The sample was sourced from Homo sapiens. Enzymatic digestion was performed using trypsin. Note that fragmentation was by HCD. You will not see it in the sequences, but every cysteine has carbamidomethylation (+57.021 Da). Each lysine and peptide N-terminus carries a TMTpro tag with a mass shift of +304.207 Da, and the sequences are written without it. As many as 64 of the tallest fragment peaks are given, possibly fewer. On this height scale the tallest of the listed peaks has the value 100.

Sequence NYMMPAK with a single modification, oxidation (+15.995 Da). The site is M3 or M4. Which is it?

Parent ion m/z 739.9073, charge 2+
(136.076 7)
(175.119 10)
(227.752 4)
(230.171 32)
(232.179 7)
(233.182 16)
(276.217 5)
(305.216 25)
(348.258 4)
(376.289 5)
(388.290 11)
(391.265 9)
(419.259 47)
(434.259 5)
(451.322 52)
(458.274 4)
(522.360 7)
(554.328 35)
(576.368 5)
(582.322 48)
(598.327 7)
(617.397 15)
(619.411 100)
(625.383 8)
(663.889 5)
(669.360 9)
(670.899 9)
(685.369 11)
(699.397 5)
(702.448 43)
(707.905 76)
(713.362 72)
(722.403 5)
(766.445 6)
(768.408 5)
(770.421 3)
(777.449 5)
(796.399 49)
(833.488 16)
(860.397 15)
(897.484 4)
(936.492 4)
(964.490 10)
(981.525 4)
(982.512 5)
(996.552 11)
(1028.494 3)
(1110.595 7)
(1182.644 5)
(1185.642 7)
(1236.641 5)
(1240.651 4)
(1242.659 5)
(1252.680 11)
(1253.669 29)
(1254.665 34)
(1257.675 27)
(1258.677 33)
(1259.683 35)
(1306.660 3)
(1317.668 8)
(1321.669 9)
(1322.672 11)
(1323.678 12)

Looking at b3 at 713.362 and y4 at 766.445, the match is with M4, not with M3. The site is M4, that is, NYMM[+15.9949]PAK.

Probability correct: 99%
Identified fragments:
y1	451.32
y2	522.36
y3	619.41
y4	766.45
y5	897.48
b1	419.26
b2	582.32
b3	713.36
b4	860.40
b6	1028.49
y4-CH4SO	702.45
y5-CH4SO	833.49
y6-CH4SO	996.55
b4-CH4SO	796.40
b6-CH4SO	964.49
a1	391.27
a2	554.33
a3	685.37
precursor-CH4SO(2+)	707.91
imm(Y)	136.08
tag ion	305.22